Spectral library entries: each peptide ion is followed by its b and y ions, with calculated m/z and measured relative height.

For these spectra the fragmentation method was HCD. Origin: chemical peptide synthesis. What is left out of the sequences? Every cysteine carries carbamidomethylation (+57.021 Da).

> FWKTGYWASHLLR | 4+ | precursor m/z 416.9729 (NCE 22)
269.68 7 y4++
288.20 7 y2+
294.84 4 y7+++
313.19 4 y5++
334.15 7 b2+
348.71 15 y6++
392.19 4 b6++
401.29 11 y3+
422.20 4 b10+++
441.75 28 y7++
444.58 41 y11+++
506.61 100 y12+++
523.28 4 y8++
538.35 4 y4+
551.79 7 y9++
602.32 26 y10++
625.38 9 y5+
666.36 9 y11++
696.42 4 y6+
783.38 2 b6+

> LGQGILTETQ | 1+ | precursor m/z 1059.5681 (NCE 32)
147.08 24 y1+
171.11 21 b2+
248.12 57 y2+
299.17 57 b3+
356.19 100 b4+
377.17 9 y3+
469.28 65 b5+
478.21 7 y4+
582.36 13 b6+
591.30 16 y5+
683.41 11 b7+
761.40 2 y7+
812.45 6 b8+
913.50 2 b9+

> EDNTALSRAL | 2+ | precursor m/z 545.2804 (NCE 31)
132.10 4 y1+
203.14 2 y2+
245.08 10 b2+
359.12 5 b3+
359.24 9 y3+
446.27 66 y4+
460.17 4 b4+
559.36 100 y5+
630.39 82 y6+
731.44 28 y7+
845.48 21 y8+
960.51 4 y9+

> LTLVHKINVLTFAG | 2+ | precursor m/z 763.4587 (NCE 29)
147.08 24 y2+
215.14 93 b2+
294.14 66 y3+
328.22 41 b3+
395.19 33 y4+
427.29 33 b4+
460.29 10 b8++
508.28 17 y5+
509.82 46 b9++
550.32 8 y10++
564.35 48 b5+
566.37 45 b10++
599.85 16 y11++
616.89 100 b11++
690.42 72 b12++
692.45 23 b6+
725.94 75 b13++
805.53 45 b7+
919.57 36 b8+
962.57 25 y9+
1018.64 95 b9+
1099.63 51 y10+
1131.72 80 b10+
1198.69 14 y11+
1232.77 45 b11+

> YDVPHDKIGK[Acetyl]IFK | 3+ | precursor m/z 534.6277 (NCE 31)
147.11 4 y1+
279.10 29 b2+
294.18 8 y2+
378.17 2 b3+
407.27 2 y3+
438.29 2 y7++
564.33 37 y9++
612.86 100 y10++
634.39 12 y5+
662.39 23 y11++
719.91 34 y12++
747.48 7 y6+
875.57 7 y7+
990.60 14 y8+
1127.66 5 y9+
1224.71 3 y10+

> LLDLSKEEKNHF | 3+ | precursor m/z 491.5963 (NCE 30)
166.09 3 y1+
227.18 12 b2+
303.15 11 y2+
342.20 7 b3+
417.19 5 y3+
466.24 5 y7++
509.75 21 y8++
566.29 24 y9++
623.81 100 y10++
654.35 2 b11++
674.33 5 y5+
680.35 50 y11++
803.37 10 y6+
931.46 4 y7+
1018.50 5 y8+

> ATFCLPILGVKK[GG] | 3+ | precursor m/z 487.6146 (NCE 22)
173.09 46 b2+
244.66 2 y3++
261.16 6 y1+
273.17 5 y4++
320.16 3 b3+
329.72 29 y5++
389.25 11 y2+
434.78 53 y7++
480.19 9 b4+
491.33 44 y8++
545.34 100 y4+
571.34 42 y9++
593.28 32 b5+
644.88 99 y10++
658.42 77 y5+
690.33 32 b6+
695.40 3 y11++
771.51 6 y6+
803.41 45 b7+
868.56 57 y7+
916.50 2 b8+
973.52 2 b9+
981.65 9 y8+

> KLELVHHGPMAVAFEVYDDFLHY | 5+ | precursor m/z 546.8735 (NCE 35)
182.08 16 y1+
242.19 2 b2+
290.15 2 y4++
319.14 50 y2+
371.23 2 b3+
405.22 4 b11+++
429.25 3 b7++
432.22 14 y3+
438.24 2 b12+++
457.76 12 b8++
461.92 2 b13+++
484.31 2 b4+
486.71 5 y7++
506.29 3 b9++
571.81 16 b10++
579.29 9 y4+
583.38 2 b5+
607.33 61 b11++
656.86 52 b12++
692.38 100 b13++
694.32 16 y5+
720.44 3 b6+
765.92 28 b14++
809.35 30 y6+
830.44 28 b15++
857.50 2 b7+
879.97 2 b16++
914.52 1 b8+
972.41 14 y7+
1071.48 3 y8+

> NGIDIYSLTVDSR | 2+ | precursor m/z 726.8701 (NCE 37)
172.07 53 b2+
175.12 26 y1+
262.15 100 y2+
285.16 30 b3+
377.18 6 y3+
400.18 24 b4+
513.27 4 b5+
577.29 19 y5+
690.38 14 y6+
777.41 43 y7+
940.47 66 y8+
1053.56 26 y9+
1168.58 58 y10+

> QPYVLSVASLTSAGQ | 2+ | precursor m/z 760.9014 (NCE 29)
147.08 100 y1+
204.10 73 y2+
275.14 24 y3+
362.17 13 y4+
463.21 15 y5+
601.33 6 b5+
858.47 10 b8+
945.50 19 b9+
1159.64 7 b11+

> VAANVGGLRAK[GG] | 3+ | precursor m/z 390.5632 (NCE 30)
171.11 34 b2+
242.15 5 b3+
261.16 5 y1+
301.19 9 y4++
329.70 9 y5++
332.19 3 y2+
356.19 9 b4+
358.21 2 y6++
407.75 5 y7++
455.26 2 b5+
488.29 7 y3+
601.38 31 y4+
658.40 57 y5+
715.42 100 y6+
814.49 28 y7+
928.53 4 y8+